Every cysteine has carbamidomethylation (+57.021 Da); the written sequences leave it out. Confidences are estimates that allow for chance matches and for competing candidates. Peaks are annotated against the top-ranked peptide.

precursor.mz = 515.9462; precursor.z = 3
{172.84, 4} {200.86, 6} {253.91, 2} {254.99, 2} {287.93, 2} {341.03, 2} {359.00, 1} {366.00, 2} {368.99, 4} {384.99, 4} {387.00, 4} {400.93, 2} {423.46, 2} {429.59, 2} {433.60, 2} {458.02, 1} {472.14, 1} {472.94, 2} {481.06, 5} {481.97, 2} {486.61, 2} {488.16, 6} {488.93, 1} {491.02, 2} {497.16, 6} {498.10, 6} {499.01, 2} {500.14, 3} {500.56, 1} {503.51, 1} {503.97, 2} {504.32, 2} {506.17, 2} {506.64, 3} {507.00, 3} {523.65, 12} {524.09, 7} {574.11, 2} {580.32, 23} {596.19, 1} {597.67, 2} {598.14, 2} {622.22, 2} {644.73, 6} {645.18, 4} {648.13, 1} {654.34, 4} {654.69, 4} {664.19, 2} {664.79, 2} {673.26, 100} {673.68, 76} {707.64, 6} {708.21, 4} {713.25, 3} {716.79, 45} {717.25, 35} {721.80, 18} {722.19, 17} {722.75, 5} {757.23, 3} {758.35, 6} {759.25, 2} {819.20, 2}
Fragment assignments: 287.93 y2 | 384.99 y3 | 488.16 y8^2 | 523.65 y9^2 | 580.32 y10^2 | 644.73 y11^2 | 673.26 y12^2 | 716.79 y13^2 | 200.86 b2 | 387.00 b4 | 500.14 b5 | 713.25 y6-H2O | 368.99 b4-H2O | 172.84 a2
Match: LSGELAEDAFKPLR, probability 99%
Modifications: none
Molecular formula: C69H112N18O22
Calculated monoisotopic mass: 1544.8199 Da
Error: -2.0 ppm
Matched intensity: 46%
Backbone bonds with an ion: 8 of 13
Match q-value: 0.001
Observed mass: 1544.817 Da

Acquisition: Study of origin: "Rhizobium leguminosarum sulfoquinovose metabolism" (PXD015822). Biological source: Rhizobium cf. leguminosarum. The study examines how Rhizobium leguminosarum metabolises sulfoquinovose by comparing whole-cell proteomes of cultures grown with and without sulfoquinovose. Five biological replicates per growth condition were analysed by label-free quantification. Whole-cell lysates in SDS buffer, acetone precipitation, urea/thiourea resuspension, TCEP reduction, chloroacetamide alkylation, overnight trypsin digestion, C18 StageTip cleanup; label-free DDA on LTQ Orbitrap Elite. Conditions of this sample: material: whole cell lysate; treatment: sulfoquinovose. Enzyme: trypsin. Fragmentation: CID; instrument: LTQ Orbitrap Elite. Expect fragment mass errors of up to 0.5 m/z.